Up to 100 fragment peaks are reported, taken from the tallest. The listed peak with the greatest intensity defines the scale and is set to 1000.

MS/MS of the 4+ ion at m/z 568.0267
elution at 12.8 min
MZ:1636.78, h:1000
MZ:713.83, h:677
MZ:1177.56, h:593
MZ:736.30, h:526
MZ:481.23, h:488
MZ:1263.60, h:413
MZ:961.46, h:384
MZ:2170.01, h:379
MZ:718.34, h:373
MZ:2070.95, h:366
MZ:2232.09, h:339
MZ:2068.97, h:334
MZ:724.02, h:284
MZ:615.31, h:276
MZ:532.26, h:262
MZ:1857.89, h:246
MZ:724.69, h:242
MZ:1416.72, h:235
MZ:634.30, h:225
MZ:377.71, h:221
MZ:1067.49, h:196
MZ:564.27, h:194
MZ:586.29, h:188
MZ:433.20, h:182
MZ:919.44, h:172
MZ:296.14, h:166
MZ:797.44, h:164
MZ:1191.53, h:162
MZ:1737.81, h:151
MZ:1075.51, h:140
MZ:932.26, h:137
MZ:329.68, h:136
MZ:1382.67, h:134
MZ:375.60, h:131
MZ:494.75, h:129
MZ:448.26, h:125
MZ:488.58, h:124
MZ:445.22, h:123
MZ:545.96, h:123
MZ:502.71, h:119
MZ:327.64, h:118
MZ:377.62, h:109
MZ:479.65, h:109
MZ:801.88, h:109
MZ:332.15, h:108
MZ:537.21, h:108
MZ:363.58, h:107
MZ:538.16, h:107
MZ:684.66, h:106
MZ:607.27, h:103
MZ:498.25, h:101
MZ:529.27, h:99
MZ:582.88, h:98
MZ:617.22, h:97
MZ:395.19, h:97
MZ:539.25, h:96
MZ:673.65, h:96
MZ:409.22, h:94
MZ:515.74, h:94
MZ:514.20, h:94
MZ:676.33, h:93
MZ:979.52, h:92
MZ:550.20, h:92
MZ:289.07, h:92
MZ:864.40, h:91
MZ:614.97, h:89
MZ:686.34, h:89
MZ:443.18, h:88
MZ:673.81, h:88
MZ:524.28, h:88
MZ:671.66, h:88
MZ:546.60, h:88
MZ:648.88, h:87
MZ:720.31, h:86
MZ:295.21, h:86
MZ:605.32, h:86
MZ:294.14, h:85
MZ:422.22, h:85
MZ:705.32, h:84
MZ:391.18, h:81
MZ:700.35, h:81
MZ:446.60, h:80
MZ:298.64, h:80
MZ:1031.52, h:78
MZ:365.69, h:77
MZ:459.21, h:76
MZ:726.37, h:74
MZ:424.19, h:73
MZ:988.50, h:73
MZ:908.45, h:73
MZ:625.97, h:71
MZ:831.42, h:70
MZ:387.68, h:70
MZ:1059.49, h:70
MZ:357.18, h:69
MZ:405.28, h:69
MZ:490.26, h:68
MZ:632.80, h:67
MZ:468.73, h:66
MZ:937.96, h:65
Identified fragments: 607.27 is y5; 736.30 is y6; 864.40 is y7; 961.46 is y8; 481.23 is y8 2+; 1075.51 is y9; 1263.60 is y11; 713.83 is y12 2+; 1636.78 is y14; 1737.81 is y15; 937.96 is y16 2+; 2068.97 is y18; 2170.01 is y19; 724.02 is y19 3+; 532.26 is b5; 365.69 is b7 2+; 422.22 is b8 2+; 424.19 is y7-NH3 2+; 705.32 is y12-NH3 2+; 1857.89 is y16-NH3; 988.50 is b9-H2O; 494.75 is b9-H2O 2+; 296.14 is int. TGH; 676.33 is int. PLYSTN
Call: VTGHHTPLYSTNPKEESTDR
Match probability: 99%
Modifications: none
Formula: C96H149N29O35
Calculated mass: 2268.0771 Da
Error: +0.3 ppm
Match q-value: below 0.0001
Species: Flavobacterium johnsoniae
Neutral mass: 2268.078 Da
Stretches of unproven order: G3-H4, S10-T11, E16-R20

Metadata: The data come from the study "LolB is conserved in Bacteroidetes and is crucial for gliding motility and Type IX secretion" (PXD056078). Taxon: Flavobacterium johnsoniae. Digestion protease: trypsin. The measurements were made on timsTOF Pro.